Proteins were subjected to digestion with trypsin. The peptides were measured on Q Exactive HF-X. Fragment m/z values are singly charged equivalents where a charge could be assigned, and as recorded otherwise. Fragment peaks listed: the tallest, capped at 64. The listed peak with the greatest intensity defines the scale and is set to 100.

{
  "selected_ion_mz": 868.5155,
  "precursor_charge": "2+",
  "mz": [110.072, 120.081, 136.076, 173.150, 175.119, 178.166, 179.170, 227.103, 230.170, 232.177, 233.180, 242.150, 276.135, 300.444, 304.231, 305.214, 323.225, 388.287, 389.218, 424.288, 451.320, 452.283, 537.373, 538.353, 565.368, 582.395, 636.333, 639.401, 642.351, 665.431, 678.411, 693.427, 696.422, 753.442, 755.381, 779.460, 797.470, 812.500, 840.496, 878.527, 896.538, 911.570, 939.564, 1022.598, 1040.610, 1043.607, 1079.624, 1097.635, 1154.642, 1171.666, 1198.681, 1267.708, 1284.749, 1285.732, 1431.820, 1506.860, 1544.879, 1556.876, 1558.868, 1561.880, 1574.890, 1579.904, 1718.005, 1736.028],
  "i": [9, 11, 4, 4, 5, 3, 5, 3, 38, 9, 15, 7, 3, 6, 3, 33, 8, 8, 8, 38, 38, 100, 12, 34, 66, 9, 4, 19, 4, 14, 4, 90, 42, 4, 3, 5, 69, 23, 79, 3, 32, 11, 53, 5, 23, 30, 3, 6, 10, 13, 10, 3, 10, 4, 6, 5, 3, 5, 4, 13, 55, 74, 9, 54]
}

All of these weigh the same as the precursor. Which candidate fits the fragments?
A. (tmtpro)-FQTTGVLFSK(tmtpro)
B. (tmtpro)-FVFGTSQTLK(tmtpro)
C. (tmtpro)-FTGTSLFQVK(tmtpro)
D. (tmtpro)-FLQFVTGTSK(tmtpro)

Option D, (tmtpro)-FLQFVTGTSK(tmtpro).

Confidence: 0.99
Marked peaks: 451.32: y1, 538.35: y2, 639.40: y3, 696.42: y4, 797.47: y5, 896.54: y6, 1043.61: y7, 1171.67: y8, 1284.75: y9, 452.28: b1, 565.37: b2, 693.43: b3, 840.50: b4, 939.56: b5, 1040.61: b6, 1097.64: b7, 1198.68: b8, 678.41: y4-H2O, 779.46: y5-H2O, 878.53: y6-H2O, 1154.64: y8-NH3, 1022.60: b6-H2O, 1079.62: b7-H2O, 1267.71: b9-H2O, 424.29: a1, 537.37: a2, 665.43: a3, 812.50: a4, 911.57: a5, 1736.03: parent, 242.15: internal LQ, 276.14: internal QF, 389.22: internal LQF, 120.08: F immonium, 305.21: tag ion